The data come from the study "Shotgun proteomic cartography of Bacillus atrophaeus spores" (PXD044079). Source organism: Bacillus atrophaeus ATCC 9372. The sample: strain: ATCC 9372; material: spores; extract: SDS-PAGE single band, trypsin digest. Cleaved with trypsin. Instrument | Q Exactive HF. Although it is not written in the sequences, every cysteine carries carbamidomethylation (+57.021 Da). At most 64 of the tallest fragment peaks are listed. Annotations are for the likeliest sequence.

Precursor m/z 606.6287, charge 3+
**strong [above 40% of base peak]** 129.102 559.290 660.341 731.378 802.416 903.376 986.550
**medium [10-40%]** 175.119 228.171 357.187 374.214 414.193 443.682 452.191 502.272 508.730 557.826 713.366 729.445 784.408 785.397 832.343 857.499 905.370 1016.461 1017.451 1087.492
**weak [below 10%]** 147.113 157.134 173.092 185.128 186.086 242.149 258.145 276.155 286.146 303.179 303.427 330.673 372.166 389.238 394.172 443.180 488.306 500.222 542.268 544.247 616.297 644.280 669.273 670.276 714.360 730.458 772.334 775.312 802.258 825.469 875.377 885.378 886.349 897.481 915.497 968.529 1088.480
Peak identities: 157.134 = internal-AL-CO, 173.092 = internal-AT, 175.119 = y1+, 185.128 = internal-AL, 186.086 = internal-GQ, 242.149 = internal-GAL, 286.146 = y2-NH3+, 303.179 = y2+, 330.673 = y6++, 357.187 = y3-NH3+, 372.166 = b3+, 374.214 = y3+, 443.180 = b9-H2O++, 443.682 = b9-NH3++, 452.191 = b9++, 500.222 = b10-NH3++, 502.272 = y4+, 508.730 = b10++, 542.268 = y5-NH3+, 544.247 = b11++, 559.290 = y5+, 644.280 = b6+, 660.341 = y6+, 713.366 = y7-H2O+, 714.360 = y7-NH3+, 731.378 = y7+, 775.312 = b7+, 784.408 = y8-H2O+, 785.397 = y8-NH3+, 802.416 = y8+, 832.343 = b8+, 875.377 = a9+, 885.378 = b9-H2O+, 886.349 = b9-NH3+, 897.481 = y9-H2O+, 903.376 = b9+, 915.497 = y9+, 968.529 = y10-H2O+, 986.550 = y10+, 1016.461 = b10+, 1087.492 = b11+
Call: AYHGNTMGALAATGQAQR
Conf.: 99%
Mods: none
Formula: C75H120N26O25S
Intensity explained: 76%
Cleavages seen: 13 of 17
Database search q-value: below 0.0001
Precursor neutral mass: 1816.864 Da